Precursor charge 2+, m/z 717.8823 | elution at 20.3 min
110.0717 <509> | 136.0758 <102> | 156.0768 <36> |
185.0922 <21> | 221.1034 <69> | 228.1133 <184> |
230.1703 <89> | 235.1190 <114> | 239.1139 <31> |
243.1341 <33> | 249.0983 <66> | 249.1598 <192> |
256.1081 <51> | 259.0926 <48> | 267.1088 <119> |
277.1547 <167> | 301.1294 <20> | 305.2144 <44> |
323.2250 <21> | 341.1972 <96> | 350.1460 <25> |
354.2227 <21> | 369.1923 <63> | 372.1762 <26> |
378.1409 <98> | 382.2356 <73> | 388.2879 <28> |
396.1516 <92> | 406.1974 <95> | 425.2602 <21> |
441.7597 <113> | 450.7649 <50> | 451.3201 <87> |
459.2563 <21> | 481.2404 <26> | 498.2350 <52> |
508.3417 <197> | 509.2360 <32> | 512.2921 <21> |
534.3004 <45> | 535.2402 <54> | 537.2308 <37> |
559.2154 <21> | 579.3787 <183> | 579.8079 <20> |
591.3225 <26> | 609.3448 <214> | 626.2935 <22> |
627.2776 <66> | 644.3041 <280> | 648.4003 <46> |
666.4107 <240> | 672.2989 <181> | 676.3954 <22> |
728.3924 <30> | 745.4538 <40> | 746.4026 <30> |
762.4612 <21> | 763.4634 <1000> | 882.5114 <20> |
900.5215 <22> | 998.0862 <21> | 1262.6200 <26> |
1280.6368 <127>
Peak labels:
451.3201 → y1 +K[TMTpro]
508.3417 → y2 +G
579.3787 → y3 +A
666.4107 → y4 +S
763.4634 → y5 +P
382.2356 → y5^2
900.5215 → y6 +H
450.7649 → y6^2
579.8079 → y8^2 +EE
277.1547 → b2 +YL
406.1974 → b3 +E
535.2402 → b4 +E
672.2989 → b5 +H
648.4003 → y4-18
745.4538 → y5-18
882.5114 → y6-18
441.7597 → y6-18^2
249.1598 → a2
644.3041 → a5
185.0922 → internal PS
235.1190 → internal HP
239.1139 → internal EH-28
243.1341 → internal LE
249.0983 → internal EH-18
259.0926 → internal EE
267.1088 → internal EH
372.1762 → internal LEE
378.1409 → internal EEH-18
396.1516 → internal EEH
509.2360 → internal LEEH
110.0717 → imm(H)
136.0758 → imm(Y)
305.2144 → intact tag
Peptide candidates: {"YLEEHPSAGK[TMTpro]": "99%"}
Molecular formula: C58[13C]7H100N14[15N]2O20 | Mass error: +1.8 ppm | Share of listed intensity explained: 74% | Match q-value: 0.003 | Protein match: Nucleoprotein (NP, A0A3G2CFP0) | Protein's organism: Influenza A | Residues the ladder does not order: Y1-L2

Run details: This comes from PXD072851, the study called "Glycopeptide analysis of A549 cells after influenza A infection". The sample: organism: Homo sapiens; influenza A virus; strain: A549; material: cells; fraction: F14. Protein digestion was performed with trypsin. Dissociation method: HCD.